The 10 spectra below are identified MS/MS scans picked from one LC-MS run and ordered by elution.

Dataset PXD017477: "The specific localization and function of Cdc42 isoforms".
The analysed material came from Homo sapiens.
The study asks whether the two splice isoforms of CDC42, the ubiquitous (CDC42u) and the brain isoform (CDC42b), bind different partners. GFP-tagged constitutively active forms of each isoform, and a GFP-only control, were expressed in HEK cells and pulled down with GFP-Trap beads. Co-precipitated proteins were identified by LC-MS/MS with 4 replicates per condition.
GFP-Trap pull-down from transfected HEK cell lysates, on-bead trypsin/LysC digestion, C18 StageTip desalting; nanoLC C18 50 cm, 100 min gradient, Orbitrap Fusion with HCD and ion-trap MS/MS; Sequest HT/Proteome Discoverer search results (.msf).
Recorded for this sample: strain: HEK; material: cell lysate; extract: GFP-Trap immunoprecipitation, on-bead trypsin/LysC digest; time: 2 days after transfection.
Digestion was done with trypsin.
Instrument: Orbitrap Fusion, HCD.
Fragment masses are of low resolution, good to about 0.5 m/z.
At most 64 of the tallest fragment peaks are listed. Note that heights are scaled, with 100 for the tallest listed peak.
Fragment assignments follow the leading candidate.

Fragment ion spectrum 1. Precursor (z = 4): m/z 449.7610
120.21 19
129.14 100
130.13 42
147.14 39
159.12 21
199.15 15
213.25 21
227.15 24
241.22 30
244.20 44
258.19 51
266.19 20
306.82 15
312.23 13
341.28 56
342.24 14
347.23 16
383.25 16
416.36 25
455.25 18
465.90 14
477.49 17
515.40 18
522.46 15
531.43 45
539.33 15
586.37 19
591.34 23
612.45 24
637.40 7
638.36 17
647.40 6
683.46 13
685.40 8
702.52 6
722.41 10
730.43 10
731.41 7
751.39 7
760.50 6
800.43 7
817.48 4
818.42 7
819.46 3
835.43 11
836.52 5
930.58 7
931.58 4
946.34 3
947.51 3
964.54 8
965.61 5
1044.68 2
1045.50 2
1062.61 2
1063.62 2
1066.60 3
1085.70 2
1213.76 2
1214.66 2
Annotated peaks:
120.21: immonium F
129.14: y(1)-18
147.14: y(1)
227.15: y(2)-17
244.20: y(2)
266.19: b(2)
341.28: y(3)
455.25: y(4)
465.90: y(8)(2+)
477.49: b(8)(2+)
522.46: y(9)(2+)
730.43: y(6)
930.58: y(8)
931.58: y(8) iso1
1066.60: b(9)
1213.76: b(10)
1214.66: b(10) iso1
Best hit: KHKPDFISLFKNPPK
Confidence: 99%
Not ruled out: none
Mods: none | Elemental formula: C86H134N22O20 | From protein: Nuclear pore complex protein Nup205 (NUP205, Q92621) | Position in protein: 45-59 | Residues whose order the peaks leave open: K1-H2, K3-F6

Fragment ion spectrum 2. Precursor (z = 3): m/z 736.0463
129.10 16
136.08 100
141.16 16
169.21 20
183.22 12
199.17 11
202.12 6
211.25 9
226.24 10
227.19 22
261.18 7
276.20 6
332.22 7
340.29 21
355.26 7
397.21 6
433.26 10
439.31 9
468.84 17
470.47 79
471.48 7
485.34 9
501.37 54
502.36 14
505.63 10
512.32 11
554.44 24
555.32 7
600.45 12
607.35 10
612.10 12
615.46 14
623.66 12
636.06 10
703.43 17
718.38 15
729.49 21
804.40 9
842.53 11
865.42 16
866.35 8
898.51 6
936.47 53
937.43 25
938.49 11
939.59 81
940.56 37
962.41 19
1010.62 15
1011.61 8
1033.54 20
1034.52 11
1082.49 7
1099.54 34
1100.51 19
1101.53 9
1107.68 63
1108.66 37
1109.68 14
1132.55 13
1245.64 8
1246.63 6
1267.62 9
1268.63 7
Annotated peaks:
129.10: y(1)-18
136.08: immonium Y
202.12: b(2)
276.20: y(2)
433.26: b(4)
468.84: b(9)(2+)
470.47: y(8)(2+)
501.37: y(4)
502.36: y(4) iso1
512.32: b(5)-18
554.44: y(10)(2+)
600.45: y(5)
636.06: y(11)(2+)
718.38: b(7)
729.49: y(6)
842.53: y(7)
865.42: b(8)
866.35: b(8) iso1
936.47: b(9)
937.43: b(9) iso1
939.59: y(8)
940.56: y(8) iso1
1010.62: y(9)
1011.61: y(9) iso1
1082.49: b(10)-17
1099.54: b(10)
1100.51: b(10) iso1
1107.68: y(10)
1108.66: y(10) iso1
1267.62: b(12)
1268.63: b(12) iso1
Best hit: SNCKPSTFAYPAPLEVPKEK
Confidence: 90%
Not ruled out: none
From protein: 26S proteasome non-ATPase regulatory subunit 1 (PSMD1, Q99460) | Position in protein: 804-823

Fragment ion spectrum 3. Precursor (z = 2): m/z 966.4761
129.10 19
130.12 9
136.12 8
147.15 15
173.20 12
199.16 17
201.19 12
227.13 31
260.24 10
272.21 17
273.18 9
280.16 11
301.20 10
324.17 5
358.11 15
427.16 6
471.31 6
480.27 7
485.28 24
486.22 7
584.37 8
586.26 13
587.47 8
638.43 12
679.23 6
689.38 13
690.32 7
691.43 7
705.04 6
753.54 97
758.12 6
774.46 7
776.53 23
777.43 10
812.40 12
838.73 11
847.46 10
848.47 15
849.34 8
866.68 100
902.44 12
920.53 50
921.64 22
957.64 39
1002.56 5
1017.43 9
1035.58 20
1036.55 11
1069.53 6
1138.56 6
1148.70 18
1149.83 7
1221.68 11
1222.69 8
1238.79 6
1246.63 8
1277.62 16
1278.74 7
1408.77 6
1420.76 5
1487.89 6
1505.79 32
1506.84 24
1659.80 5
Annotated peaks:
129.10: y(1)-18
136.12: immonium Y
147.15: y(1)
173.20: a(2)
201.19: b(2)
260.24: y(2)
280.16: b(3)-18
427.16: b(4)
480.27: y(4)
638.43: y(6)
705.04: y(13)(2+)
753.54: y(14)(2+)
866.68: y(16)(2+)
920.53: y(9)
921.64: y(9) iso1
957.64: precursor-18(2+)
1035.58: y(10)
1036.55: y(10) iso1
1069.53: b(10)
1138.56: a(11)
1148.70: y(11)
1149.83: y(11) iso1
1277.62: y(12) or b(12)-17
1408.77: y(13)
1487.89: y(14)-18
1505.79: y(14)
1506.84: y(14) iso1
Best hit: EAPEPMELDGPKGTGYIK
Confidence: 99%
Not ruled out: none
Mods: none | Elemental formula: C85H134N20O29S | From protein: Signal transducer and activator of transcription 1-alpha/beta (STAT1, P42224) | Position in protein: 686-703 | Residues whose order the peaks leave open: E1-A2, P3-E4, M6-E7, P11-K12, G13-T14, G15-Y16

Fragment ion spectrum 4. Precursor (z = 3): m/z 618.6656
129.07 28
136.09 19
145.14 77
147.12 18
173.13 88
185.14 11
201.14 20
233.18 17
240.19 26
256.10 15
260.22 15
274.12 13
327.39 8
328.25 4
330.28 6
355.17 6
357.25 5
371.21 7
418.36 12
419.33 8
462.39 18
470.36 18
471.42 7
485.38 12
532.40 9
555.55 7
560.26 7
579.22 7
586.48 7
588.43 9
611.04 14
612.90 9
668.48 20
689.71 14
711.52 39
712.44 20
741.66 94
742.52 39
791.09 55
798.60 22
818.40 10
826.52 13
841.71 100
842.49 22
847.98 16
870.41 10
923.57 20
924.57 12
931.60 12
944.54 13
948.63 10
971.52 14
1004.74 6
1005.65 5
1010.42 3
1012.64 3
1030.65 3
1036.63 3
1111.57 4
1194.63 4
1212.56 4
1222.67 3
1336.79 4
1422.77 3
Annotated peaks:
129.07: y(1)-18
145.14: a(2)
147.12: y(1)
173.13: b(2)
256.10: b(3)-18
260.22: y(2)
274.12: b(3)
462.39: y(9)(2+)
470.36: y(4)
471.42: y(4) iso1
612.90: precursor-18(3+)
711.52: y(7)
712.44: y(7) iso1
741.66: y(14)(2+) or b(15)(2+)
791.09: y(15)(2+)
818.40: b(8)
826.52: y(8)
841.71: y(16)(2+)
923.57: y(9)
924.57: y(9) iso1
931.60: b(9)
1036.63: y(10)
Best hit: TATVCGRELPDGPSPLLK
Confidence: 90%
Not ruled out: none
From protein: Cdc42 effector protein 2 (CDC42EP2, O14613) | Position in protein: 88-105

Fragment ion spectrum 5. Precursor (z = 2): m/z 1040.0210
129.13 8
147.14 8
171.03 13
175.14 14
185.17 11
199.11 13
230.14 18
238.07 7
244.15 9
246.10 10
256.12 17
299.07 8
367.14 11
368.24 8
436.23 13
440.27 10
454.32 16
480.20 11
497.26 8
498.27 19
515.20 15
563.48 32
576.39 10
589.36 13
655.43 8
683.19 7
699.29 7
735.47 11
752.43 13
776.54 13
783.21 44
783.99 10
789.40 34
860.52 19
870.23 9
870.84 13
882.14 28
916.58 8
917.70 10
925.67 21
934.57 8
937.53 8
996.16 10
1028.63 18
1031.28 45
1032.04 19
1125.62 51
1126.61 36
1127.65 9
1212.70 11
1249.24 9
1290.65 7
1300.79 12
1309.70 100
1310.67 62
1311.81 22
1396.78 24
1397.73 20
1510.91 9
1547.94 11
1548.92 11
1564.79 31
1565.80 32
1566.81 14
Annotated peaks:
175.14: y(1)
230.14: b(2)
246.10: y(2)
299.07: b(3)-18
497.26: b(5)-18
498.27: b(5)-17
515.20: b(5)
563.48: y(11)(2+)
589.36: y(5)
655.43: y(13)(2+) or a(7)
683.19: b(7)
699.29: y(14)(2+)
752.43: b(8)-18
783.21: y(16)(2+)
789.40: y(7)
860.52: y(8)
882.14: y(18)(2+)
925.67: y(19)(2+)
937.53: b(10)-17
1028.63: y(10)
1031.28: precursor-18(2+)
1125.62: y(11)
1126.61: y(11) iso1
1212.70: y(12)
1290.65: b(14)
1309.70: y(13)
1310.67: y(13) iso1
1396.78: y(14)
1397.73: y(14) iso1
1564.79: y(16)
1565.80: y(16) iso1
Best hit: QTSPTPASPSPPAAPCPFVAR
Confidence: 90%
Not ruled out: none
From protein: Transmembrane protein 131 (TMEM131, Q92545) | Position in protein: 1597-1617

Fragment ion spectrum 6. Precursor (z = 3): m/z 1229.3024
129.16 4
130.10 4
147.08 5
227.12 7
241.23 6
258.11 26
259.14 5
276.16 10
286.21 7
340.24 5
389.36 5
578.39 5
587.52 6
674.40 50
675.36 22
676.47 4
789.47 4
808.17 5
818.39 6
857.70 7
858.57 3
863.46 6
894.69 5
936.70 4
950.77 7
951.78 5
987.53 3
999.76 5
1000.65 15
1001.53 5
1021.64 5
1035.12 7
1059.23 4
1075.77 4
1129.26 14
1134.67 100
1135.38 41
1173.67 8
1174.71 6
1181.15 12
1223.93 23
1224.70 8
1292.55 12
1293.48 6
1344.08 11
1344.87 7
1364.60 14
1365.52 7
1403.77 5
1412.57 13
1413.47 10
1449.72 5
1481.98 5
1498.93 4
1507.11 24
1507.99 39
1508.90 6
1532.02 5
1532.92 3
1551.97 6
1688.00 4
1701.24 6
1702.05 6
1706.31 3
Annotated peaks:
129.16: y(1)-18
147.08: y(1)
258.11: a(2) or y(2)-18
276.16: y(2)
286.21: b(2)
389.36: y(3)
587.52: y(10)(2+)
674.40: y(6)
675.36: y(6) iso1
789.47: y(7)
863.46: b(7)
1000.65: b(8)
1001.53: b(8) iso1
1129.26: y(20)(2+)
1173.67: y(10)
1174.71: y(10) iso1
1292.55: y(23)(2+)
1344.08: y(24)(2+)
1412.57: y(25)(2+)
1507.11: b(26)(2+)
1688.00: y(15)
Best hit: WVPEITHHCPKTPFLLVGTQIDLRDDPSTIEK
Confidence: 90%
Not ruled out: none
From protein: Cell division control protein 42 homolog (CDC42, P60953) | Position in protein: 97-128

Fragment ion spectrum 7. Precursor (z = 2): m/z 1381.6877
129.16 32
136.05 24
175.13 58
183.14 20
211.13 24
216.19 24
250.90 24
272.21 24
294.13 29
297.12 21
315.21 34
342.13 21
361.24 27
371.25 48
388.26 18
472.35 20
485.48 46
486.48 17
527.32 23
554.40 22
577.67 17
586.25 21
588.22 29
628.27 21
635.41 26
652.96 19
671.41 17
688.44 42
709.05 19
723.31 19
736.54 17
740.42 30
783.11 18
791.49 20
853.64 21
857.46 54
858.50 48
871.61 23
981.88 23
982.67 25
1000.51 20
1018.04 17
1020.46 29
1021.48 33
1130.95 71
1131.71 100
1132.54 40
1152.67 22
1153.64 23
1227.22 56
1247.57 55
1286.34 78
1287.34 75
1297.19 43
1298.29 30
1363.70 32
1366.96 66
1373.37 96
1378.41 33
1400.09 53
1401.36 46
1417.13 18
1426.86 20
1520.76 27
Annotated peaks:
136.05: immonium Y
175.13: y(1)
272.21: y(2)-18
371.25: b(3)
472.35: b(4)
588.22: y(5)
671.41: b(6)
740.42: b(7)-18
853.64: b(8)-18
857.46: y(8)
871.61: b(8)
982.67: b(9)-18
1000.51: b(9)
1020.46: y(9)
1247.57: y(11)
1520.76: y(14)
Best hit: EKITAQSIEELCAVNLYGPDAQVDR
Confidence: 90%
Not ruled out: none
From protein: DNA-dependent protein kinase catalytic subunit (PRKDC, P78527) | Position in protein: 1421-1445

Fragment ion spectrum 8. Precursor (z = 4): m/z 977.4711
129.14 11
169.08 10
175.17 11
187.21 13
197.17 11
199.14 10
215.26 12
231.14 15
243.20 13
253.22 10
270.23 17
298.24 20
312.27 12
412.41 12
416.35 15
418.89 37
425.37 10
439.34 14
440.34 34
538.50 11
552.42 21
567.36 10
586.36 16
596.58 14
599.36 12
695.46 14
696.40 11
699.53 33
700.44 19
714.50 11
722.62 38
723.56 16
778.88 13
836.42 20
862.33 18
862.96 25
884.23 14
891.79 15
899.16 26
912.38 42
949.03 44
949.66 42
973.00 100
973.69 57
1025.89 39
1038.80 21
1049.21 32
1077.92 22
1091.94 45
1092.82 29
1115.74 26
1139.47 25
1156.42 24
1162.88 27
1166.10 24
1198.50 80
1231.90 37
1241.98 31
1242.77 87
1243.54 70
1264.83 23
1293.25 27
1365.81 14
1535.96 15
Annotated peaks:
175.17: y(1)
253.22: b(2)-17
270.23: b(2)
418.89: y(6)(2+)
439.34: y(3)
440.34: b(4)
552.42: y(4)
596.58: y(11)(2+)
695.46: a(6)
699.53: y(5)
700.44: y(5) iso1
778.88: y(14)(2+)
836.42: y(6)
949.03: b(26)(3+)
1038.80: y(19)(2+)
Best hit: LRGLPWSCSVEDVQNFLSDCTIHDGAAGVHFIYTR
Confidence: 90%
Not ruled out: none
From protein: Heterogeneous nuclear ribonucleoprotein F (HNRNPF, P52597) | Position in protein: 15-49

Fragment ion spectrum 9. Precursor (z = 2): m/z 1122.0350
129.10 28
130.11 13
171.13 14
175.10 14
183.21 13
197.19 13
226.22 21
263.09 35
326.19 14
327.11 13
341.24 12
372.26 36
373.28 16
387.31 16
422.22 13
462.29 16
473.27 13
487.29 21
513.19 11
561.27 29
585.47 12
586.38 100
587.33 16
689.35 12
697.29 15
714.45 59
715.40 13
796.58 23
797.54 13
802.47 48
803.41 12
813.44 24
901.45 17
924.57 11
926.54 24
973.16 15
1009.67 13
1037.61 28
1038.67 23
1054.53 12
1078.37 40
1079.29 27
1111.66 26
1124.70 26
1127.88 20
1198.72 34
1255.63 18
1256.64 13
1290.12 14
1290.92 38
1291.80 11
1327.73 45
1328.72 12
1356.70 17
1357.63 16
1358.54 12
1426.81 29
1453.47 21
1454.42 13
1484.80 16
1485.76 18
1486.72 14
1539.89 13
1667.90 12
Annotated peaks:
175.10: y(1)
387.31: y(3) or b(4)
585.47: y(5)
1037.61: y(9)
1038.67: y(9) iso1
1124.70: y(10)
1255.63: y(11)
1256.64: y(11) iso1
1356.70: y(12)
1357.63: y(12) iso1
1484.80: y(13)
1485.76: y(13) iso1
Best hit: GESLADSVQTMSCYADVVVLR
Confidence: 90%
Not ruled out: none
From protein: Multifunctional protein CAD (CAD, P27708) | Position in protein: 2004-2024

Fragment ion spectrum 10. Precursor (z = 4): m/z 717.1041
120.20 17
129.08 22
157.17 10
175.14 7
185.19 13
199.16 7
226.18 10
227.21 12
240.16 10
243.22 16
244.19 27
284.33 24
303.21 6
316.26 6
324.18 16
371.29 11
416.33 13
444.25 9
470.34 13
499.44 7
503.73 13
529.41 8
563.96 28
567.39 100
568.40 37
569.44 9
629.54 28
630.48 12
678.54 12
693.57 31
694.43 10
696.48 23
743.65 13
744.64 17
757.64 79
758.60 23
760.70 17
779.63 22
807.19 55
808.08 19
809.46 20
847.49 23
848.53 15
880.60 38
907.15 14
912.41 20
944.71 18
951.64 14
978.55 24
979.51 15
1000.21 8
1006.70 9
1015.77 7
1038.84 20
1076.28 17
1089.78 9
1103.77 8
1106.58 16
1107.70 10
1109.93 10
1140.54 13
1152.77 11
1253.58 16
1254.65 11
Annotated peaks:
120.20: immonium F
157.17: y(1)-18
175.14: y(1)
303.21: y(2)
416.33: y(3)
444.25: b(4)
499.44: b(13)-18(3+)
529.41: y(4)
563.96: b(10)(2+)
629.54: b(11)(2+)
693.57: b(12)(2+)
696.48: b(6)-17
744.64: y(6)
757.64: b(13)(2+)
807.19: b(14)(2+)
847.49: y(7)
848.53: y(7) iso1
880.60: b(15)(2+)
944.71: b(16)(2+)
978.55: y(8)
979.51: y(8) iso1
1106.58: y(9)
1107.70: y(9) iso1
1253.58: y(10)
1254.65: y(10) iso1
Best hit: GRDDLRQDAVMQQVFQMCNTLLQR
Confidence: 90%
Not ruled out: none
From protein: Serine-protein kinase ATM (ATM, Q13315) | Position in protein: 2718-2741